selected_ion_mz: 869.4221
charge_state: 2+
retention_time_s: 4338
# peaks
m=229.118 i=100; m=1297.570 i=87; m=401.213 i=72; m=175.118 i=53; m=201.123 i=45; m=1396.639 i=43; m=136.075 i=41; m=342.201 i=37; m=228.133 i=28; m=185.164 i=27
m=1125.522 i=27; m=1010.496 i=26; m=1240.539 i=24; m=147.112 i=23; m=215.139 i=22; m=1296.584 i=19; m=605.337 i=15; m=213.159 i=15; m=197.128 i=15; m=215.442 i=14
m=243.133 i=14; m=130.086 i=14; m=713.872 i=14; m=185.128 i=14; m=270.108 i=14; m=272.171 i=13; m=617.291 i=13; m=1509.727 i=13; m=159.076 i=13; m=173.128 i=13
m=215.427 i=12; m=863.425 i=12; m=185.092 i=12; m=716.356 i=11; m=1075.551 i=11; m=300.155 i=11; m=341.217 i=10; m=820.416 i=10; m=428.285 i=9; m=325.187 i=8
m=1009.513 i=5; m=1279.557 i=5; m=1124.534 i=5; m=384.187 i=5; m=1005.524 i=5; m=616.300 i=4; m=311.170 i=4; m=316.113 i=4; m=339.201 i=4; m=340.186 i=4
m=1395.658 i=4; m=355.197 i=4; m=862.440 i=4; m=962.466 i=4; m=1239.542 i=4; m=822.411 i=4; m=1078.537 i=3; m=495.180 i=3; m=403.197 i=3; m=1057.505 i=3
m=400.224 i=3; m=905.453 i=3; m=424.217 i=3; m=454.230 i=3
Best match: VQ[Deamidated]LVGDDFFVTN[Deamidated]PER - tentative, 50%; alternatively VQ[Deamidated]IVGDDFFVTN[Deamidated]PER - tentative, 50%
Explained peaks for the first candidate: 175.118 (y1) | 401.213 (y3) | 617.291 (y5) | 716.356 (y6) | 863.425 (y7) | 1010.496 (y8) | 1125.522 (y9) | 1240.539 (y10) | 1297.570 (y11) | 1396.639 (y12) | 1509.727 (y13) | 229.118 (b2) | 342.201 (b3) | 384.187 (y3-NH3) | 1279.557 (y11-H2O) | 201.123 (a2) | 185.164 (internal-LV-CO) | 213.159 (internal-LV) | 215.139 (internal-Q[Deamidated]L-CO) | 243.133 (internal-Q[Deamidated]L)

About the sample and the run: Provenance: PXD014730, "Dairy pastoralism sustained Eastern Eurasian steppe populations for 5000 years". The peptides result from digestion with trypsin. Instrument = Q Exactive.